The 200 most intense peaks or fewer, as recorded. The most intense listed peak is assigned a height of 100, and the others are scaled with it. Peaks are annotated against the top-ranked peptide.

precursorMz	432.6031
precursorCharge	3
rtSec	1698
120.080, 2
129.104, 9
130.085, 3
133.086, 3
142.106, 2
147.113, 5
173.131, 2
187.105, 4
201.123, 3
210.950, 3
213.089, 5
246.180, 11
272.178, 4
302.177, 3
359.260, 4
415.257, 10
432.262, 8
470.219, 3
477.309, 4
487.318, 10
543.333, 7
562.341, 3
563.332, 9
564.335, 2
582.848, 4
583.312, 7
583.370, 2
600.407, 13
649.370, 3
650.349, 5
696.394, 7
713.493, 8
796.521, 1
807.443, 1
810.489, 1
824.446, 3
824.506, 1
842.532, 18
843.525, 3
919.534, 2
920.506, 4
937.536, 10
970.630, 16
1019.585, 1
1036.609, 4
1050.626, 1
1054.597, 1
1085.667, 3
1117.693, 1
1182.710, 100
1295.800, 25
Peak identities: 147.11 = y1 +K; 246.18 = y2 +V; 359.26 = y3 +I; 487.32 = y4 +Q; 600.41 = y5 +L; 713.49 = y6 +I; 842.53 = y7 +E; 970.63 = y8 +K; 1085.67 = y9 +D; 543.33 = y9(2+); 1182.71 = y10 +P; 583.31 = b5; 696.39 = b6 +I; 937.54 = b8 +LQ; 1050.63 = b9 +I; 129.10 = y1-18; 130.09 = y1-17; 477.31 = y8-17(2+); 582.85 = y10-18(2+); 919.53 = b8-18; 920.51 = b8-17; 1295.80 = precursor; 213.09 = internal-PD
Likeliest peptide: IPDKEILQIVK
Confidence: very strong, 99%
Modifications: none | Cleavages seen: 10 of 10 | Measured neutral mass: 1294.787 Da

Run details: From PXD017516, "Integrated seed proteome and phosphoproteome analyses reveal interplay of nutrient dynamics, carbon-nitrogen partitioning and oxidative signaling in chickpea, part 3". The material is from Cicer arietinum. Enzymatic digestion was performed using trypsin. Spectra were acquired on TripleTOF 6600.